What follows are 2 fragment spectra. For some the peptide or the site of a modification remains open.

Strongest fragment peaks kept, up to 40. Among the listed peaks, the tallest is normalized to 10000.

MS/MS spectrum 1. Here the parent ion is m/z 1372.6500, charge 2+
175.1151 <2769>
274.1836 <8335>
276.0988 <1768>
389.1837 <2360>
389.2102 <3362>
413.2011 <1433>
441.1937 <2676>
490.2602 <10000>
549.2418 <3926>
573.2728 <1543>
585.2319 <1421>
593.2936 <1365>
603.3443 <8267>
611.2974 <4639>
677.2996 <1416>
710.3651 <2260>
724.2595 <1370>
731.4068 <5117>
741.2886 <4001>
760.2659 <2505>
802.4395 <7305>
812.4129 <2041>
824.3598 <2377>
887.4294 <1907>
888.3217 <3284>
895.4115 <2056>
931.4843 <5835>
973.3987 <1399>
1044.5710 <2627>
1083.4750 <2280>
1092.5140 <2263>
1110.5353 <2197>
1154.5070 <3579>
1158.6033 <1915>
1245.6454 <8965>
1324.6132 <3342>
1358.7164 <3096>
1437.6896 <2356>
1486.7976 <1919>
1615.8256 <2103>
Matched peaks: 274.18 y2, 389.21 y3, 490.26 y4, 603.34 y5, 731.41 y6, 802.44 y7, 931.48 y8, 1044.57 y9, 1158.60 y10, 1245.65 y11, 1358.72 y12, 1486.80 y13, 1615.83 y14, 741.29 b6, 888.32 b7, 724.26 b6-NH3, 276.10 internal QM[+15.9949], 389.18 internal LQM[+15.9949]
Sequence: YC[+47.9847]GQLQM[+15.9949]IQEQISNLEAQITDVR
Confidence: 80%
Neutral mass: 2743.285 Da

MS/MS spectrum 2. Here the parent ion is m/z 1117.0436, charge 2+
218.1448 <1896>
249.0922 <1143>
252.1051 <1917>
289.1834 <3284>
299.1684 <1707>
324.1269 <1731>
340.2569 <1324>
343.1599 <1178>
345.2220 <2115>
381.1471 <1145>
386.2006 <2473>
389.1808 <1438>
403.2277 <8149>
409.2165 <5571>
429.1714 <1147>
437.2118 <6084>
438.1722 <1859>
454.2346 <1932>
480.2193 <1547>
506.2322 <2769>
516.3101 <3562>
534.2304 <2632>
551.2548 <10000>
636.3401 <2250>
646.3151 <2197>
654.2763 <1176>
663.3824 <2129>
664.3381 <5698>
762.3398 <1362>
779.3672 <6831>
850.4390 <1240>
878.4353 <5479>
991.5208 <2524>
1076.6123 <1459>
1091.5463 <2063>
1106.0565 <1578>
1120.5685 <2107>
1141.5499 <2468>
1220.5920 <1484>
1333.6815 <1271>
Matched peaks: none
Sequence: unknown
Neutral mass: 2232.073 Da

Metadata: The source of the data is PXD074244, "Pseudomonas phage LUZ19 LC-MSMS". This sample is of Pseudomonas phage LUZ19 origin. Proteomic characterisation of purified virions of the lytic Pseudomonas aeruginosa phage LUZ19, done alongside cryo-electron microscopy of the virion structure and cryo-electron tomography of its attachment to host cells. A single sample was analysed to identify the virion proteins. The proteins had been digested by trypsin. Spectrometer: impact II.